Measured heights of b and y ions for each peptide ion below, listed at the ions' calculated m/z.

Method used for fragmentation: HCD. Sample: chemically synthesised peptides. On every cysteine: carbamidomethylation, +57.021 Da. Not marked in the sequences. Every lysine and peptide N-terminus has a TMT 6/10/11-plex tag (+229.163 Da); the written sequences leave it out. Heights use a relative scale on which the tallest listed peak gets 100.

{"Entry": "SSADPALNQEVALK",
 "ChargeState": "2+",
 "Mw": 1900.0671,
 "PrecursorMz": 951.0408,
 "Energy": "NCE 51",
 "m_z": [317.2022, 376.2757, 404.2343, 475.2714, 489.3598, 560.3969, 590.2983, 659.4653, 687.3511, 758.3882, 871.4723, 985.5152],
 "height": [35.0, 15.0, 38.0, 22.0, 8.0, 6.0, 100.0, 1.0, 9.0, 15.0, 2.0, 1.0],
 "assignment": ["b1+", "y1+", "b2+", "b3+", "y2+", "y3+", "b4+", "y4+", "b5+", "b6+", "b7+", "b8+"]}

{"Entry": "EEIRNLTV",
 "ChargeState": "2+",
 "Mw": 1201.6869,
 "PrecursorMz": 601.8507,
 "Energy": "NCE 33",
 "m_z": [219.1339, 379.2239, 436.2454, 488.2554, 543.3113, 602.3621, 715.4461],
 "height": [1.0, 1.0, 1.0, 2.0, 2.0, 100.0, 2.0],
 "assignment": ["y2+", "b4++", "b5++", "b2+", "b7++", "y5+", "y6+"]}

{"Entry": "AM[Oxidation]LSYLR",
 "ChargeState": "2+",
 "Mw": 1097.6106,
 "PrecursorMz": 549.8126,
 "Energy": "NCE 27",
 "m_z": [175.1190, 288.2030, 301.2073, 448.2427, 538.2984, 561.3268, 648.3588, 798.4178, 811.4221, 924.5062],
 "height": [100.0, 5.0, 18.0, 4.0, 3.0, 5.0, 10.0, 4.0, 18.0, 18.0],
 "assignment": ["y1+", "y2+", "b1+", "b2+", "y4+", "b3+", "b4+", "y6+", "b5+", "b6+"]}